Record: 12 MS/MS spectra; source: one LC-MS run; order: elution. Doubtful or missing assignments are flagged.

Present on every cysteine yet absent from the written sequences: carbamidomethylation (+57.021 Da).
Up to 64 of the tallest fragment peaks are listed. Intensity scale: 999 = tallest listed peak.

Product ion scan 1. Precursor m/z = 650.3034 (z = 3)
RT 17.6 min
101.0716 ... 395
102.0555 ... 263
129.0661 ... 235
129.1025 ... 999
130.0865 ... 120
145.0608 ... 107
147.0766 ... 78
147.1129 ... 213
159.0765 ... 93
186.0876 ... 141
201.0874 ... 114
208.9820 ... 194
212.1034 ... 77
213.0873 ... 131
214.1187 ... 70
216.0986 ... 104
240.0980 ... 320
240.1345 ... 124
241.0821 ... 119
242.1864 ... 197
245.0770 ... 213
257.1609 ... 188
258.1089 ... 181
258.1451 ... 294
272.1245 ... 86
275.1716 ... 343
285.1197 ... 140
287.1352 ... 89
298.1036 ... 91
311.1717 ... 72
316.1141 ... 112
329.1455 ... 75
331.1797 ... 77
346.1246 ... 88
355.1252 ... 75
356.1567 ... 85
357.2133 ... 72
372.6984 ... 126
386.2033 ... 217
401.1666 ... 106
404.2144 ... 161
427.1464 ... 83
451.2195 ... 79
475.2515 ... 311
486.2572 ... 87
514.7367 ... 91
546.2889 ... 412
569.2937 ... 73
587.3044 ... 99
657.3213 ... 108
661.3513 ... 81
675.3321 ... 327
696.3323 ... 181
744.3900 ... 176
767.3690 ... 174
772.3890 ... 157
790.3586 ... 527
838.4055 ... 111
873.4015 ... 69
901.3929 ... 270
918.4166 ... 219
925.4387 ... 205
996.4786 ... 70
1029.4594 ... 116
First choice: LKDETGQEQQDEAAEQK picked at isotope +2 (confidence 0.99)
Identified fragments: 147.1129 -> y1 +K, 275.1716 -> y2 +Q, 404.2144 -> y3 +E, 475.2515 -> y4 +A, 546.2889 -> y5 +A, 675.3321 -> y6 +E, 790.3586 -> y7 +D, 918.4166 -> y8 +Q, 242.1864 -> b2 +LK, 357.2133 -> b3 +D, 486.2572 -> b4 +E, 587.3044 -> b5 +T, 772.3890 -> b7 +GQ, 451.2195 -> b8^2+ +E, 129.1025 -> y1-H2O, 130.0865 -> y1-NH3, 257.1609 -> y2-H2O, 258.1451 -> y2-NH3, 386.2033 -> y3-H2O, 657.3213 -> y6-H2O, 901.3929 -> y8-NH3, 514.7367 -> y9-H2O^2+, 569.2937 -> b5-H2O, 744.3900 -> a7, 159.0765 -> TG internal, 186.0876 -> GQ internal, 201.0874 -> EA internal, 240.0980 -> QE-H2O internal, 245.0770 -> DE internal, 258.1089 -> QE internal, 272.1245 -> EAA internal, 287.1352 -> TGQ internal, 298.1036 -> DEA-H2O internal, 316.1141 -> DEA internal, 329.1455 -> AEQ internal, 346.1246 -> DET internal, 401.1666 -> EAAE internal, 101.0716 -> imm(Q), 102.0555 -> imm(E)

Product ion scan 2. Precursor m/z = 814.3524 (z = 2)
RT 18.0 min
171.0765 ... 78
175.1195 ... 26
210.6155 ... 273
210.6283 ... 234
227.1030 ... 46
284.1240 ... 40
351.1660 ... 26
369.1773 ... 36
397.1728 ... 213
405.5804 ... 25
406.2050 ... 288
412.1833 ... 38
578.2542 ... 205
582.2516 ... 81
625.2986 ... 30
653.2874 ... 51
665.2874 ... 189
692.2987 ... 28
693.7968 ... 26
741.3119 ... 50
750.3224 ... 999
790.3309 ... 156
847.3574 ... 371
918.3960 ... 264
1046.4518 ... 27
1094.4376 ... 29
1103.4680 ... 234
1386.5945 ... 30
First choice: GAP[Oxidation]GPEGQAGPDGDSGSR (confidence 0.75)
Identified fragments: 175.1195 -> y1 +R, 406.2050 -> y4 +SGS, 578.2542 -> y6 +GD, 790.3309 -> y8 +PD, 847.3574 -> y9 +G, 918.3960 -> y10 +A, 1046.4518 -> y11 +Q, 1103.4680 -> y12 +G, 665.2874 -> y14^2+ +PE, 1386.5945 -> y15 +G, 693.7968 -> y15^2+, 750.3224 -> y16^2+ +P[Oxidation], 582.2516 -> b7, 741.3119 -> y16-H2O^2+, 692.2987 -> b8-H2O, 171.0765 -> P[Oxidation]G internal, 227.1030 -> PE internal, 284.1240 -> GPE internal, 397.1728 -> P[Oxidation]GPE internal, 412.1833 -> PEGQ internal

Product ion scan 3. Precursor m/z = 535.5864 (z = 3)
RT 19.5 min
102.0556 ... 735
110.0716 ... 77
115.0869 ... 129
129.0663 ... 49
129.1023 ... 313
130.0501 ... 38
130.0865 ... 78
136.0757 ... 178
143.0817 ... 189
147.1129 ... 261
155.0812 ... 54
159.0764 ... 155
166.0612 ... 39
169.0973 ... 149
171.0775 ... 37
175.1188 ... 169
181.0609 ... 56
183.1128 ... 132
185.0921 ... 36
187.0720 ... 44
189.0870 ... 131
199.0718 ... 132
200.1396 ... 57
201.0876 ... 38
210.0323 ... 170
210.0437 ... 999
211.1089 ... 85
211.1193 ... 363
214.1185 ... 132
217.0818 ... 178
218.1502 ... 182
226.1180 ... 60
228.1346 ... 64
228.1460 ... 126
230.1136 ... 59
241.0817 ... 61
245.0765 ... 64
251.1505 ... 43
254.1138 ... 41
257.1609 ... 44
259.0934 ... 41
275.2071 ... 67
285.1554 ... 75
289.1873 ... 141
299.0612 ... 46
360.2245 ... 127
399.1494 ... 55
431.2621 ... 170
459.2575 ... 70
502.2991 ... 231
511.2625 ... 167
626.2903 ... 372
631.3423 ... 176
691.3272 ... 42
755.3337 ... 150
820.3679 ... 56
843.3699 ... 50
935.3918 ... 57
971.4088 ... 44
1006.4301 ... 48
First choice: ARPADDESEEAAAAAK picked at isotope +3 (confidence 0.90)
Identified fragments: 147.1129 -> y1 +K, 218.1502 -> y2 +A, 289.1873 -> y3 +A, 360.2245 -> y4 +A, 431.2621 -> y5 +A, 502.2991 -> y6 +A, 631.3423 -> y7 +E, 228.1460 -> b2 +AR, 511.2625 -> b5 +PAD, 626.2903 -> b6 +D, 755.3337 -> b7 +E, 971.4088 -> b9 +SE, 129.1023 -> y1-H2O, 130.0865 -> y1-NH3, 200.1396 -> y2-H2O, 211.1193 -> b2-NH3, 214.1185 -> AAA internal, 285.1554 -> AAAA internal, 399.1494 -> PADD internal, 102.0556 -> imm(E)

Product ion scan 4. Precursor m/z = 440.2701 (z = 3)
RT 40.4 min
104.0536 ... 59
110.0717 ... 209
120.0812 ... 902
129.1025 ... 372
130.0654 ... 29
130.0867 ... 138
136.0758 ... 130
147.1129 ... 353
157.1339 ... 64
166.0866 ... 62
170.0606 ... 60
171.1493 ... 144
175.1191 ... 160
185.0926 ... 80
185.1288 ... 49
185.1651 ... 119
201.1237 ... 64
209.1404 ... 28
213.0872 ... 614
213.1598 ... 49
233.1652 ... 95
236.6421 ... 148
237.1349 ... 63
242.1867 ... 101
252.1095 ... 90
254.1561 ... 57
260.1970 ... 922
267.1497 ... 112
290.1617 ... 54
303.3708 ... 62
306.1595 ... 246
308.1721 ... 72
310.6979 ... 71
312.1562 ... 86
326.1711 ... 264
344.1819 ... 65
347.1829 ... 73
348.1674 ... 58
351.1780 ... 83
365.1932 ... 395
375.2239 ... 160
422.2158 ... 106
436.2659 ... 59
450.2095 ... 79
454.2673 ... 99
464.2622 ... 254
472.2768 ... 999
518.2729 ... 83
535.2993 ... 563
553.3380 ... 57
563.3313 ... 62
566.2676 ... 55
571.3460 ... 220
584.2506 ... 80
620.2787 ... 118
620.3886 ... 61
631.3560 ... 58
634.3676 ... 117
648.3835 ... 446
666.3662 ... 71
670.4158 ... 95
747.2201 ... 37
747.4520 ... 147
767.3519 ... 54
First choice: LNHVAIVVPDLK picked at isotope +1 (confidence 0.99)
Protein match: Methylmalonyl-CoA epimerase, mitochondrial (BOX15_Mlig004497g1, A0A267EKD3)
Protein positions: 51-62
Species: Macrostomum lignano
Identified fragments: 147.1129 -> y1 +K, 260.1970 -> y2 +L, 375.2239 -> y3 +D, 472.2768 -> y4 +P, 236.6421 -> y4^2+, 571.3460 -> y5 +V, 670.4158 -> y6 +V, 365.1932 -> b3 +LNH, 464.2622 -> b4 +V, 535.2993 -> b5 +A, 648.3835 -> b6 +I, 747.4520 -> b7 +V, 129.1025 -> y1-H2O, 130.0867 -> y1-NH3, 242.1867 -> y2-H2O, 454.2673 -> y4-H2O, 553.3380 -> y5-H2O, 347.1829 -> b3-H2O, 348.1674 -> b3-NH3, 518.2729 -> b5-NH3, 631.3560 -> b6-NH3, 436.2659 -> a4, 620.3886 -> a6, 157.1339 -> AI-CO internal, 185.0926 -> PD-CO internal, 185.1288 -> AI internal, 185.1651 -> IV-CO internal, 209.1404 -> HV-CO internal, 213.0872 -> PD internal, 213.1598 -> IV internal, 237.1349 -> HV internal, 252.1095 -> NH internal, 308.1721 -> HVA internal, 312.1562 -> VPD internal, 326.1711 -> PDL internal, 351.1780 -> NHV internal, 422.2158 -> NHVA internal, 110.0717 -> imm(H)

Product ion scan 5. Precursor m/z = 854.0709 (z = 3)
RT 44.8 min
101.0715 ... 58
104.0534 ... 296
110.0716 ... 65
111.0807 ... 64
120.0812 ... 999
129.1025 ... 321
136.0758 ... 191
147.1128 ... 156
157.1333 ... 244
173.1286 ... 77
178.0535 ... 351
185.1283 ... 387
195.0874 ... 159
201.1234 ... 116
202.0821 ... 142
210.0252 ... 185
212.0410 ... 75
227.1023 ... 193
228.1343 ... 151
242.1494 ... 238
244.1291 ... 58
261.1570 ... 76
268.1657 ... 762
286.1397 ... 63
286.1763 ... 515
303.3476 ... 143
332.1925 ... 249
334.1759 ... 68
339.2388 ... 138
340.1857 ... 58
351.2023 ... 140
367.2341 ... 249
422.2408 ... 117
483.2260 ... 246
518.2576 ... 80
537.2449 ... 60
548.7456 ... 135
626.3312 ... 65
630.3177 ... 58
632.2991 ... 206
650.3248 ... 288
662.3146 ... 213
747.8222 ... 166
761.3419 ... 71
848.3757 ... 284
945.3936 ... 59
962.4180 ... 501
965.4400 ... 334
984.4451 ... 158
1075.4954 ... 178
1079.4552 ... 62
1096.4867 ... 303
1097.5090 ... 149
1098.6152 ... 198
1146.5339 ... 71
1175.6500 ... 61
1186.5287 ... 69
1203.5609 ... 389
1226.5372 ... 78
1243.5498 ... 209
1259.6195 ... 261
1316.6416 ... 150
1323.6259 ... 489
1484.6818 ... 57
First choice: GHLDNISNNMFIGAINSENGEANK picked at isotope +1 (confidence 0.99)
Identified fragments: 147.1128 -> y1 +K, 261.1570 -> y2 +N, 332.1925 -> y3 +A, 518.2576 -> y5 +GE, 632.2991 -> y6 +N, 761.3419 -> y7 +E, 848.3757 -> y8 +S, 962.4180 -> y9 +N, 1075.4954 -> y10 +I, 1146.5339 -> y11 +A, 1203.5609 -> y12 +G, 1316.6416 -> y13 +I, 195.0874 -> b2 +GH, 537.2449 -> b5 +LDN, 650.3248 -> b6 +I, 965.4400 -> b9 +SNN, 483.2260 -> b9^2+, 1096.4867 -> b10 +M, 548.7456 -> b10^2+, 1243.5498 -> b11 +F, 1484.6818 -> b14 +IGA, 129.1025 -> y1-H2O, 244.1291 -> y2-NH3, 945.3936 -> y9-NH3, 1186.5287 -> y12-NH3, 1079.4552 -> b10-NH3, 1226.5372 -> b11-NH3, 157.1333 -> AI-CO internal, 173.1286 -> IS-CO internal, 185.1283 -> AI internal, 201.1234 -> IS internal, 202.0821 -> SN internal, 228.1343 -> NI internal, 242.1494 -> IGA internal, 104.0534 -> imm(M), 110.0716 -> imm(H), 120.0812 -> imm(F)

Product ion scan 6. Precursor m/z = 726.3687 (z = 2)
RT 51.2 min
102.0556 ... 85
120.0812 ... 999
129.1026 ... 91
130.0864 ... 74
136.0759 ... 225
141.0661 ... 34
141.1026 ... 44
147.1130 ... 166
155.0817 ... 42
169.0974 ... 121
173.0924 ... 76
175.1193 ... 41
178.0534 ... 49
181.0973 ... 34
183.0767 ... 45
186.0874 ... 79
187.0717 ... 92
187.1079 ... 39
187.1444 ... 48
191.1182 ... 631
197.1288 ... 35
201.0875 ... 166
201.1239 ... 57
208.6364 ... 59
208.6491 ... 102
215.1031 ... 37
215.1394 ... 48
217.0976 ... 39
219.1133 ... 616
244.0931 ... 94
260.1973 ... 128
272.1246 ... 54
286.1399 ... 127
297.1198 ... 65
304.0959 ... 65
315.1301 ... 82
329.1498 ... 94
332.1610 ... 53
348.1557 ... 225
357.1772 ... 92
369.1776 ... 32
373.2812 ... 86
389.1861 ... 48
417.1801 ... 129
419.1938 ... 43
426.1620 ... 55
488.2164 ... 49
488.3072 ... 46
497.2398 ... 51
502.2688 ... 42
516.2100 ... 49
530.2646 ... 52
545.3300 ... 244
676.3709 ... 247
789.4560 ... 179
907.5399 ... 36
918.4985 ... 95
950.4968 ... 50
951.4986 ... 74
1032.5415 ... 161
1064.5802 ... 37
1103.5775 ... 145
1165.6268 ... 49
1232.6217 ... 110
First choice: FAEANELMGDIIK picked at isotope +1 (confidence 0.99)
Identified fragments: 147.1130 -> y1 +K, 260.1973 -> y2 +I, 373.2812 -> y3 +I, 488.3072 -> y4 +D, 545.3300 -> y5 +G, 676.3709 -> y6 +M, 789.4560 -> y7 +L, 918.4985 -> y8 +E, 1032.5415 -> y9 +N, 1103.5775 -> y10 +A, 1232.6217 -> y11 +E, 219.1133 -> b2 +FA, 348.1557 -> b3 +E, 419.1938 -> b4 +A, 129.1026 -> y1-H2O, 130.0864 -> y1-NH3, 516.2100 -> b5-NH3, 191.1182 -> a2, 173.0924 -> AE-CO internal, 183.0767 -> AE-H2O internal, 186.0874 -> AN internal, 201.0875 -> AE internal, 244.0931 -> NE internal, 272.1246 -> AEA internal, 286.1399 -> GDI internal, 297.1198 -> EAN-H2O internal, 304.0959 -> MGD internal, 315.1301 -> EAN internal, 357.1772 -> NEL internal, 417.1801 -> LMGD internal, 488.2164 -> NELM internal, 102.0556 -> imm(E), 120.0812 -> imm(F)

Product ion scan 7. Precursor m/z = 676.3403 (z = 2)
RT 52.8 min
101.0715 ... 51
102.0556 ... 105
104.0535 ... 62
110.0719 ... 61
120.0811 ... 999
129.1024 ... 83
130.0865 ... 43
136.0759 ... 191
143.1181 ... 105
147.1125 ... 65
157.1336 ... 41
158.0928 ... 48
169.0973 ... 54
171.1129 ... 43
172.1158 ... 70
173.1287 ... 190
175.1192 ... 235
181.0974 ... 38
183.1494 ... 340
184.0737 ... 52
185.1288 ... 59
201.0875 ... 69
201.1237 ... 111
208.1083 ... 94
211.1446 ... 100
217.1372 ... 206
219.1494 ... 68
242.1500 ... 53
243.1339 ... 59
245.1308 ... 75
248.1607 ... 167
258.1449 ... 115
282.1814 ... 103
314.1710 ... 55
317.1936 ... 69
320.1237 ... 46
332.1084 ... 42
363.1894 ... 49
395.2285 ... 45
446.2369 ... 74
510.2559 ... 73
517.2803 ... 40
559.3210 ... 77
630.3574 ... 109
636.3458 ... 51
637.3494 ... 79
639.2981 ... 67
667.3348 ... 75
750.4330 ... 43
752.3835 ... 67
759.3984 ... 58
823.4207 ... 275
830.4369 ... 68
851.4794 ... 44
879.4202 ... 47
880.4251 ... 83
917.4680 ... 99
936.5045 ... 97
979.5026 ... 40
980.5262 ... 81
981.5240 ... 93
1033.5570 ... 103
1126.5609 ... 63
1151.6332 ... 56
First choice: QPFVDLFEAER picked at isotope +1 (confidence 0.45)
Identified fragments: 175.1192 -> y1 +R, 879.4202 -> y7, 158.0928 -> y1-NH3, 208.1083 -> b2-H2O, 101.0715 -> a1, 667.3348 -> parent-NH3^2+, 102.0556 -> imm(E), 120.0811 -> imm(F), 880.4251 -> y7 isotope

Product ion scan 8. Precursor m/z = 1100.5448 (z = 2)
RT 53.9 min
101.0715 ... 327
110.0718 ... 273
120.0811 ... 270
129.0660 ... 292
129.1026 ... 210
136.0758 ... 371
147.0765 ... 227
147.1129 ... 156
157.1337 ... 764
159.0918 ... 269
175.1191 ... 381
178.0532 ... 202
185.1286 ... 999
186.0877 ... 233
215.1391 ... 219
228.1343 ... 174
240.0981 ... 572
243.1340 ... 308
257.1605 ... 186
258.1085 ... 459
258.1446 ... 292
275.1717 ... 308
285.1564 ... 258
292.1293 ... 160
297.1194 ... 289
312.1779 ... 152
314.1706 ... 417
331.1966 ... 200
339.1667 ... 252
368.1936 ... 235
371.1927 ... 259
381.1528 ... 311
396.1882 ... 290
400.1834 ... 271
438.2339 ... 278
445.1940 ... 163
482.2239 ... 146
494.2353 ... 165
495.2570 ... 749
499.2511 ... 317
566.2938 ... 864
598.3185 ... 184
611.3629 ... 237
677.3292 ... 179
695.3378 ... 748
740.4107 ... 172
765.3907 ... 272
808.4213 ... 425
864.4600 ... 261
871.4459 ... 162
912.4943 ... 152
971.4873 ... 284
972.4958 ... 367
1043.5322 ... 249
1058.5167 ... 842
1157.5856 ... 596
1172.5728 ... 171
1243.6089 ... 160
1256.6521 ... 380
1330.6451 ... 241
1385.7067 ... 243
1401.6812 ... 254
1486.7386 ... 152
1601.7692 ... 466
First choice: ALEQGVDTEVVSYIEAGYQK picked at isotope +1 (confidence 0.99)
Identified fragments: 147.1129 -> y1 +K, 275.1717 -> y2 +Q, 438.2339 -> y3 +Y, 495.2570 -> y4 +G, 566.2938 -> y5 +A, 695.3378 -> y6 +E, 808.4213 -> y7 +I, 971.4873 -> y8 +Y, 1058.5167 -> y9 +S, 1157.5856 -> y10 +V, 1256.6521 -> y11 +V, 1385.7067 -> y12 +E, 1486.7386 -> y13 +T, 1601.7692 -> y14 +D, 185.1286 -> b2 +AL, 314.1706 -> b3 +E, 499.2511 -> b5 +QG, 598.3185 -> b6 +V, 129.1026 -> y1-H2O, 257.1605 -> y2-H2O, 258.1446 -> y2-NH3, 677.3292 -> y6-H2O, 482.2239 -> b5-NH3, 157.1337 -> a2, 129.0660 -> AG internal, 186.0877 -> QG internal, 215.1391 -> LE-CO internal, 240.0981 -> EQ-H2O internal, 243.1340 -> LE internal, 258.1085 -> EQ internal, 285.1564 -> QGV internal, 292.1293 -> YQ internal, 371.1927 -> LEQ internal, 400.1834 -> QGVD internal, 445.1940 -> VDTE internal, 101.0715 -> imm(Q), 136.0758 -> imm(Y), 972.4958 -> y8 isotope

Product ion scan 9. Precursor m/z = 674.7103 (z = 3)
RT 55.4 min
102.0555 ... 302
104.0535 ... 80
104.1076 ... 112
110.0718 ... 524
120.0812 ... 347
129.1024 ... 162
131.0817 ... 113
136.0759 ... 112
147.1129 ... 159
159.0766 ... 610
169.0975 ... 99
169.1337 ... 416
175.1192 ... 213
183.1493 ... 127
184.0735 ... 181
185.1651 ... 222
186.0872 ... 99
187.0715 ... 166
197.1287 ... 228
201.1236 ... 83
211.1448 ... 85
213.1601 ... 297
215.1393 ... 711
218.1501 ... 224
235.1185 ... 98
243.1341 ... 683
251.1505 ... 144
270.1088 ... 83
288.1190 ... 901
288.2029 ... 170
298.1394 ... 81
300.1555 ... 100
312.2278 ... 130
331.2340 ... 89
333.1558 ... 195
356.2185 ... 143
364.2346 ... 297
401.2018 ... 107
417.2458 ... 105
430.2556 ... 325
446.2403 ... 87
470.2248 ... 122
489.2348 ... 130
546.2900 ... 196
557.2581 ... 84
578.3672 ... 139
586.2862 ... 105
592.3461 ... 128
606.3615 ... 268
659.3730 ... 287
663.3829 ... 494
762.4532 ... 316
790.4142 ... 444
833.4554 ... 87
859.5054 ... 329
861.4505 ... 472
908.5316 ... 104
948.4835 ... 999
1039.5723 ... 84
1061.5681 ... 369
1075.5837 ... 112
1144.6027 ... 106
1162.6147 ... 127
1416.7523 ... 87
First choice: LELLHPLGSDSPVANFLAK picked at isotope +1 (confidence 0.99)
Protein match: Methylmalonyl-CoA epimerase, mitochondrial (BOX15_Mlig004497g1, A0A267EKD3)
Protein positions: 99-117
Species: Macrostomum lignano
Identified fragments: 147.1129 -> y1 +K, 218.1501 -> y2 +A, 331.2340 -> y3 +L, 592.3461 -> y5 +NF, 663.3829 -> y6 +A, 762.4532 -> y7 +V, 859.5054 -> y8 +P, 430.2556 -> y8^2+, 1061.5681 -> y10 +DS, 833.4554 -> y16^2+, 243.1341 -> b2 +LE, 356.2185 -> b3 +L, 606.3615 -> b5 +LH, 1075.5837 -> b10, 1162.6147 -> b11 +S, 129.1024 -> y1-H2O, 201.1236 -> y2-NH3, 1144.6027 -> b11-H2O, 215.1393 -> a2, 578.3672 -> a5, 333.1558 -> ANF internal, 364.2346 -> LLH internal, 446.2403 -> ANFL internal, 470.2248 -> PLGSD internal, 557.2581 -> PLGSDS internal, 102.0555 -> imm(E), 110.0718 -> imm(H), 120.0812 -> imm(F)

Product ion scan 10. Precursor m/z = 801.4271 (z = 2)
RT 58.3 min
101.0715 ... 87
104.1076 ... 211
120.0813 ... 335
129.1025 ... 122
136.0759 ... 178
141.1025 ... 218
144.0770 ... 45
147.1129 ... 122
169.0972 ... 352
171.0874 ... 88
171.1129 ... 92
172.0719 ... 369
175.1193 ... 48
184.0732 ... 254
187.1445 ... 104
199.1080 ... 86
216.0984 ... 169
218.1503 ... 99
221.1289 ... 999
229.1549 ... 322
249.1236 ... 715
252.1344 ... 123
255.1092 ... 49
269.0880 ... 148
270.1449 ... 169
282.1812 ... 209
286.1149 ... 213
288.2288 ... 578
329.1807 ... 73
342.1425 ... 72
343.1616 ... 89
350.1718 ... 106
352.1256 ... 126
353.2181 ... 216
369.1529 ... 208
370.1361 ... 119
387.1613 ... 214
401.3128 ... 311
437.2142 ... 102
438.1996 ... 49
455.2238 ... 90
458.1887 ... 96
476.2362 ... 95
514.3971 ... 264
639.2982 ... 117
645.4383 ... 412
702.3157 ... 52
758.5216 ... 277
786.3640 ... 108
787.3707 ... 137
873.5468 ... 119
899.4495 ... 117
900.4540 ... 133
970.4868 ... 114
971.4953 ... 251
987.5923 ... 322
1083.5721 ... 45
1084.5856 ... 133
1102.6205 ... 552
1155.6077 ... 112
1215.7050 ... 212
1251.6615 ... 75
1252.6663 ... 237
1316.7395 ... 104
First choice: TFTPALALFYEEAK picked at isotope +1 (confidence 0.90)
Identified fragments: 147.1129 -> y1 +K, 218.1503 -> y2 +A, 476.2362 -> y4 +EE, 639.2982 -> y5 +Y, 786.3640 -> y6 +F, 899.4495 -> y7 +L, 970.4868 -> y8 +A, 1083.5721 -> y9 +L, 1251.6615 -> y11 +PA, 249.1236 -> b2 +TF, 350.1718 -> b3 +T, 129.1025 -> y1-H2O, 329.1807 -> y3-H2O, 221.1289 -> a2, 252.1344 -> TPA-H2O internal, 270.1449 -> TPA internal, 282.1812 -> PAL internal, 353.2181 -> PALA internal, 120.0813 -> imm(F), 136.0759 -> imm(Y), 787.3707 -> y6 isotope, 900.4540 -> y7 isotope, 971.4953 -> y8 isotope, 1252.6663 -> y11 isotope

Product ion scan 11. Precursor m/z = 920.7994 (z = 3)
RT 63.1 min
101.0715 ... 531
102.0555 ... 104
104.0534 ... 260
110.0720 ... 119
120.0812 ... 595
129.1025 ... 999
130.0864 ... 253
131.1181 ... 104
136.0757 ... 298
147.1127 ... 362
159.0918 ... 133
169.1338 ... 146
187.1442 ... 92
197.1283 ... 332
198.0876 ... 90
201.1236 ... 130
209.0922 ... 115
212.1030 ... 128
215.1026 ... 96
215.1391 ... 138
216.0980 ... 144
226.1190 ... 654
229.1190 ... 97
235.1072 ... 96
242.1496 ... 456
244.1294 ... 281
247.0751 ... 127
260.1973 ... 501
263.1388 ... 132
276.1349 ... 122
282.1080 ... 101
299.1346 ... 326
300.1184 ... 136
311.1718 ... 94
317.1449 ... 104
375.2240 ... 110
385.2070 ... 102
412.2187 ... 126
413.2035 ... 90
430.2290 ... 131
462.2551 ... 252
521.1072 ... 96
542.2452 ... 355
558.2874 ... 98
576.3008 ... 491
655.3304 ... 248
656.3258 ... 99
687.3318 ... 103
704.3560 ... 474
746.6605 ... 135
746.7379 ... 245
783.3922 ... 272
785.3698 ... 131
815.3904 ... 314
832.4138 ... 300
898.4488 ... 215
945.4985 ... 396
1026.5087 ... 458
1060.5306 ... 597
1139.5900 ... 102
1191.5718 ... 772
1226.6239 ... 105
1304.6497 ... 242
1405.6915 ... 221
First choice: DKPSDLELQLSQTLMDLQQNSDLK picked at isotope +1 (confidence 0.99)
Identified fragments: 147.1127 -> y1 +K, 260.1973 -> y2 +L, 375.2240 -> y3 +D, 462.2551 -> y4 +S, 576.3008 -> y5 +N, 704.3560 -> y6 +Q, 832.4138 -> y7 +Q, 945.4985 -> y8 +L, 1060.5306 -> y9 +D, 1191.5718 -> y10 +M, 1304.6497 -> y11 +L, 1405.6915 -> y12 +T, 244.1294 -> b2 +DK, 656.3258 -> b6, 785.3698 -> b7 +E, 898.4488 -> b8 +L, 1026.5087 -> b9 +Q, 1139.5900 -> b10 +L, 1226.6239 -> b11 +S, 129.1025 -> y1-H2O, 130.0864 -> y1-NH3, 558.2874 -> y5-H2O, 687.3318 -> y6-NH3, 815.3904 -> y7-NH3, 226.1190 -> b2-H2O, 187.1442 -> TL-CO internal, 197.1283 -> TL-H2O internal, 198.0876 -> SQ-H2O internal, 201.1236 -> LS internal, 215.1391 -> TL internal, 216.0980 -> SQ internal, 229.1190 -> DL internal, 242.1496 -> LQ internal, 247.0751 -> MD internal, 282.1080 -> PSD-H2O internal, 299.1346 -> SQT-H2O internal, 300.1184 -> PSD internal, 317.1449 -> SQT internal, 413.2035 -> PSDL internal, 430.2290 -> LSQT internal, 542.2452 -> PSDLE internal, 655.3304 -> PSDLEL internal, 101.0715 -> imm(Q), 102.0555 -> imm(E), 104.0534 -> imm(M)

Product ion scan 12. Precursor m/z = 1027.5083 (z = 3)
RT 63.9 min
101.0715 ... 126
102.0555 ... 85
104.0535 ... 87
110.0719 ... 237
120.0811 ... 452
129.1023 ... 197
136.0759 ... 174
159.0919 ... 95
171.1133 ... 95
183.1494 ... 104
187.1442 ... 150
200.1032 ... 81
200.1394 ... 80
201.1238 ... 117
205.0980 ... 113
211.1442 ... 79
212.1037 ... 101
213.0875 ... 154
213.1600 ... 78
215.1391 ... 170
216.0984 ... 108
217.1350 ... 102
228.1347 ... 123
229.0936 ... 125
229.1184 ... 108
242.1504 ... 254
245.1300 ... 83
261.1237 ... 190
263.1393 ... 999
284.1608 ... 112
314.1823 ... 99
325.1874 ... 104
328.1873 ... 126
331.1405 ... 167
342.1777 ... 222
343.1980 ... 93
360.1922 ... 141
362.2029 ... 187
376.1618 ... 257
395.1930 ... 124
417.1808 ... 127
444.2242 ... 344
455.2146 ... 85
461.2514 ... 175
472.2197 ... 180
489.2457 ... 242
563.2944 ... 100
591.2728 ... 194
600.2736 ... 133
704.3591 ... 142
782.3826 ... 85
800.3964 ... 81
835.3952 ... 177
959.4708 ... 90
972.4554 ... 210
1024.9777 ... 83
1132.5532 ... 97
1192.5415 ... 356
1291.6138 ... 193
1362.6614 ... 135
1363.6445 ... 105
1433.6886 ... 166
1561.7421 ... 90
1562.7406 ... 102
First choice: FGGNLQTVTLMGLDAGAAAVGYHMLNDNTK picked at isotope +1 (confidence 0.98)
Identified fragments: 362.2029 -> y3 +NTK, 591.2728 -> y5 +ND, 704.3591 -> y6 +L, 835.3952 -> y7 +M, 972.4554 -> y8 +H, 1192.5415 -> y10 +GY, 1291.6138 -> y11 +V, 1362.6614 -> y12 +A, 1433.6886 -> y13 +A, 1561.7421 -> y15 +GA, 959.4708 -> y19^2+, 1024.9777 -> y20^2+ +M, 205.0980 -> b2 +FG, 376.1618 -> b4 +GN, 489.2457 -> b5 +L, 129.1023 -> y1-H2O, 472.2197 -> b5-NH3, 600.2736 -> b6-NH3, 800.3964 -> b8-NH3, 461.2514 -> a5, 200.1032 -> AGA internal, 228.1347 -> AVG internal, 229.0936 -> GGN internal, 242.1504 -> AAV internal, 325.1874 -> LQT-H2O internal, 342.1777 -> GGNL internal, 343.1980 -> LQT internal, 417.1808 -> MGLD internal, 101.0715 -> imm(Q), 104.0535 -> imm(M), 110.0719 -> imm(H), 120.0811 -> imm(F), 136.0759 -> imm(Y), 1562.7406 -> y15 isotope

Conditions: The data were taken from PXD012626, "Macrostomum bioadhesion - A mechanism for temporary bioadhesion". Sample organism: Macrostomum lignano. Sample details: strain: DV1; material: tail tissue; extract: deglycosylated. Peptides were generated by digestion with trypsin. MS2 spectra: HCD, acquired on Q Exactive.